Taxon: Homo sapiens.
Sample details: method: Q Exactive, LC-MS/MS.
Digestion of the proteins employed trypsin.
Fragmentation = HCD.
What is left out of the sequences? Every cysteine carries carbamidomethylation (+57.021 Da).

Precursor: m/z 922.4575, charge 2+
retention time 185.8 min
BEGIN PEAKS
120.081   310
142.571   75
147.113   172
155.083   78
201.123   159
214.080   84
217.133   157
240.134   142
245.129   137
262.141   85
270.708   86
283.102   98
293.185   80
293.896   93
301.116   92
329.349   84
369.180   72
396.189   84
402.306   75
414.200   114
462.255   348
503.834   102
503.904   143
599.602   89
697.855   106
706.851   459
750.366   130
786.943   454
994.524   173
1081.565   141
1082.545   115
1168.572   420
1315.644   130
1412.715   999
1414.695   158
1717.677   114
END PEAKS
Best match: LSGSSPFSSAFNSLSLDK
Confidence: near certain
Alternatives: nothing close
PTMs: none
Calculated monoisotopic mass: 1842.9000 Da
Source protein: Protein NYNRIN (NYNRIN, Q9P2P1)
Protein positions: 1501-1518
Protein's organism: Homo sapiens
Precursor neutral mass: 1842.900 Da
What each peak is:
y(1): 147.113
y(2): 262.141
y(4): 462.255
y(9): 994.524
y(10): 1081.565
y(11): 1168.572
y(12): 1315.644
y(13): 1412.715
y(13)++: 706.851
y(14)++: 750.366
b(2): 201.123
y(13)-H2O++: 697.855
b(3)-H2O: 240.134
b(5)-H2O: 414.200
internal-PF-CO: 217.133
internal-PF: 245.129
imm(F): 120.081